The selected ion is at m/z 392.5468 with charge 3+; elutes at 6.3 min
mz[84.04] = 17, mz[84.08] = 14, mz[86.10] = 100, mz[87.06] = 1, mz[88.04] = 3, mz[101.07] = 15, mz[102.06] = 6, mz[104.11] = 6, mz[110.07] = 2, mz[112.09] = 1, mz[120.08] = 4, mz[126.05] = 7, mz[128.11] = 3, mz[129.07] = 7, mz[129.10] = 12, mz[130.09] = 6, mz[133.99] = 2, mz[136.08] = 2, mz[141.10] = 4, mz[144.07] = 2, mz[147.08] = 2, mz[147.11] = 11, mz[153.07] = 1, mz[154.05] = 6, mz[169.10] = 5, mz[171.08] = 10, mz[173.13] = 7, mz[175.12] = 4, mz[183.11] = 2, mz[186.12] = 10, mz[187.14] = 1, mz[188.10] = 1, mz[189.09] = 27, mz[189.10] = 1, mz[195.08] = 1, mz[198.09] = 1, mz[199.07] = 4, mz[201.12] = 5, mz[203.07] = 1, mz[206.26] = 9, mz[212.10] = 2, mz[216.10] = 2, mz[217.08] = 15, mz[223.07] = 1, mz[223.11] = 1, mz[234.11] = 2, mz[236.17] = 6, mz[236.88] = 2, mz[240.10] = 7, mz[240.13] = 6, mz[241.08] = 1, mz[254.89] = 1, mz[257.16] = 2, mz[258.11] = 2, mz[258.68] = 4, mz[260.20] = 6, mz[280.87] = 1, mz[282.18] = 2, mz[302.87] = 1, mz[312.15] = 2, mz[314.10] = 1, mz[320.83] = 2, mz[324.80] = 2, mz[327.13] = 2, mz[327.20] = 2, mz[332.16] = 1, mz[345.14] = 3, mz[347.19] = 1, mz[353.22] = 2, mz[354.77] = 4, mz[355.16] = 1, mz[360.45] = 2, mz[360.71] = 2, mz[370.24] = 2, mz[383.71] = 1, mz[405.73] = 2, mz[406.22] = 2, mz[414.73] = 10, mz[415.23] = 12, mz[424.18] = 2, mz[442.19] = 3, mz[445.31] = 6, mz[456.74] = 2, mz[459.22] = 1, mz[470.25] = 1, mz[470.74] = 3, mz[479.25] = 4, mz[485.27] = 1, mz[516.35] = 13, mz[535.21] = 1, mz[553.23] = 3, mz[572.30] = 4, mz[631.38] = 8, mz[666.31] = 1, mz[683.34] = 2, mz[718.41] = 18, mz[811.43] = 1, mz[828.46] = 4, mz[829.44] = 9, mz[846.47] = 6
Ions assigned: 84.04 is Imm-E-H2O, 84.08 is Imm-K-NH3, 86.10 is Imm-L/I, 88.04 is Imm-D, 101.07 is Imm-Q, 102.06 is Imm-E, 129.10 is y1-H2O+, 130.09 is y1-NH3+, 147.11 is y1+, 173.13 is a2+, 183.11 is b2-H2O+, 188.10 is int(QS-CO), 189.09 is int(SE-CO), 198.09 is int(QS-H2O), 199.07 is int(SE-H2O), 201.12 is b2+, 203.07 is int(SD), 216.10 is int(QS), 217.08 is int(SE), 240.10 is int(EQ-H2O), 257.16 is int(AK(+57.02)), 258.11 is int(EQ), 258.68 is y4++, 260.20 is y2+, 312.15 is b3-H2O+, 327.13 is int(SEQ-H2O), 345.14 is int(SEQ), 370.24 is int(AK(+57.02)L), 414.73 is y7-H2O++, 415.23 is y7-NH3++, 445.31 is y3+, 459.22 is int(SDAK(+57.02)), 479.25 is y8-H2O++, 485.27 is int(DAK(+57.02)L), 516.35 is y4+, 631.38 is y5+, 718.41 is y6+, 828.46 is y7-H2O+, 829.44 is y7-NH3+, 846.47 is y7+
ID: ISEQSDAK(+57.02)LK 90%
Formula: C49H86N14O19 | Precursor error: -0.7 ppm | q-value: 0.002 | Neutral mass: 1174.619 Da

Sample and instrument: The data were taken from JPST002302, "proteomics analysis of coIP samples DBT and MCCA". The biological source of the sample is Mus musculus. Conditions of this sample: treatment: anti-MCCA antibody pull-down. Cleavage enzyme: trypsin. Which instrument and fragmentation? Q Exactive and HCD.